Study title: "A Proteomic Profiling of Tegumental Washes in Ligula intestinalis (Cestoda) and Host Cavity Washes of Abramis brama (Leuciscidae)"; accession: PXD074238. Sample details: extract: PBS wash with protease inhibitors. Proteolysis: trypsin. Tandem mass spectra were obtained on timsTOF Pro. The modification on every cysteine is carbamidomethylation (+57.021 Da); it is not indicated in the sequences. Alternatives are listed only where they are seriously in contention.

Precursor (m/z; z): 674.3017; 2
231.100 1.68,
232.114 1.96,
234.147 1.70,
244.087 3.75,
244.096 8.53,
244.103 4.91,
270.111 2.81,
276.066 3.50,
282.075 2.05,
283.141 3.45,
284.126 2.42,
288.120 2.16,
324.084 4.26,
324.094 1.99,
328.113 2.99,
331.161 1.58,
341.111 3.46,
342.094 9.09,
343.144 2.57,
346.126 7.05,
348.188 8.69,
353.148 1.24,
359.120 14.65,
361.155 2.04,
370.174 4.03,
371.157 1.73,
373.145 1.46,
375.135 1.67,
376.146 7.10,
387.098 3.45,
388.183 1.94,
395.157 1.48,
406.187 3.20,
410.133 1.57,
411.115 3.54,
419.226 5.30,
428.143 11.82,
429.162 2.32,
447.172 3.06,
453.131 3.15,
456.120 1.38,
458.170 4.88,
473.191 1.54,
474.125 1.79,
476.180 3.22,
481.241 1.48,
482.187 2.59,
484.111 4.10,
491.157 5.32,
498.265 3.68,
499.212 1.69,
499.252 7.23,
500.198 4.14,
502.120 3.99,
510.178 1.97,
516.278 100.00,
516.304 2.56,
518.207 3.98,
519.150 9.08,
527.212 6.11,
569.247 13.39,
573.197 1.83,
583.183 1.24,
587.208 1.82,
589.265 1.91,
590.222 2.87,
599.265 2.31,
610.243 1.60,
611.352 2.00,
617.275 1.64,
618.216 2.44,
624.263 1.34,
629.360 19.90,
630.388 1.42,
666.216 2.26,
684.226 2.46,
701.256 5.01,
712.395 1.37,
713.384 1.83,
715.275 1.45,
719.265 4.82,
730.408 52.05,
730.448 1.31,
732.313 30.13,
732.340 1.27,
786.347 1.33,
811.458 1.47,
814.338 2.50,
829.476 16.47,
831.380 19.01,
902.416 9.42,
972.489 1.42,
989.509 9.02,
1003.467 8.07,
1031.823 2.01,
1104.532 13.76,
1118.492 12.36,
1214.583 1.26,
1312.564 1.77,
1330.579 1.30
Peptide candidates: {"DQDCVTLPANSK": "strong"}
Calculated monoisotopic mass: 1346.6136 Da | Precursor error: -18.4 ppm | Explained intensity: 58% | Backbone bonds with an ion: 9 of 11 | Neutral mass: 1346.589 Da
Ion assignments: 516.278 y5, 730.408 y7, 629.360 y6, 829.476 y8, 359.120 b3, 1104.532 y10, 342.094 b3-NH3, 519.150 b4, 989.509 y9, 348.188 y3, 244.096 b2, 499.252 y5-NH3, 491.157 a4, 419.226 y4, 701.256 b6-H2O, 719.265 b6, 370.174 internal PANS, 502.120 b4-NH3, 498.265 y5-H2O, 276.066 internal DC, 341.111 b3-H2O, 283.141 internal PAN, 476.180 internal DCVT, 590.222 a5, 343.144 internal CVT-H2O, 814.338 b7-H2O, 618.216 b5, 361.155 internal CVT, 611.352 y6-H2O, 713.384 y7-NH3, 234.147 y2, 375.135 internal DCV, 331.161 y3-NH3, 811.458 y8-H2O, 972.489 y9-NH3, 712.395 y7-H2O, 1214.583 y11-H2O
Looks chimeric with: TEDTAVYYCAR (2+), giving 346.126 b3, 406.187 y3, 447.172 b4, 518.207 b5, 569.247 y4, 617.275 b6, 732.313 y5, 831.380 y6, 902.416 y7, 1003.467 y8, 1118.492 y9